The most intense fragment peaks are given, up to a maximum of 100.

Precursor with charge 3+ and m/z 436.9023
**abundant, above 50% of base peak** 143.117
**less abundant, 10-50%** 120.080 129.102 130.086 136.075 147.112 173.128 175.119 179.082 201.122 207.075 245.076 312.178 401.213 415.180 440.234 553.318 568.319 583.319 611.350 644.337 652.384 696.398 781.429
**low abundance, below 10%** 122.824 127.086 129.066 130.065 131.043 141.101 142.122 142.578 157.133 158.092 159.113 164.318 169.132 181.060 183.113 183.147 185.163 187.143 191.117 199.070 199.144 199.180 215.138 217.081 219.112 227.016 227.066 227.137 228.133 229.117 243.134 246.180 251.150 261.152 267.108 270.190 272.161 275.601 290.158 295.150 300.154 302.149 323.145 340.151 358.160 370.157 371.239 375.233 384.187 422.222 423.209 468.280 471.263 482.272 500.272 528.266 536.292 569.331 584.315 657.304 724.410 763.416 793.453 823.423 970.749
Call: [+57.0215]-LEDLEVIQHR (prob. 70%)
Measured neutral mass: 1307.685 Da
Assigned peaks:
143.12 → a1
175.12 → y1
553.32 → y4
440.23 → y3
652.38 → y5
415.18 → b3
781.43 → y6
312.18 → y2
358.16 → int(EDL)
272.16 → a2
300.15 → b2
657.30 → b5
423.21 → y3-NH3
295.15 → y2-NH3
500.27 → a4
536.29 → y4-NH3
422.22 → y3-H2O
763.42 → y6-H2O
528.27 → b4
158.09 → y1-NH3
340.15 → int(EDL-H2O)

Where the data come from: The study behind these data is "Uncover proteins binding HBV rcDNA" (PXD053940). Origin (species): Homo sapiens. Sample conditions: strain: HepG2-NTCP-K7; material: cell extract; time: 5 min; extract: streptavidin bead pull-down, urea elution. Protease: trypsin. Instrument: Orbitrap Exploris 480; fragmentation: HCD.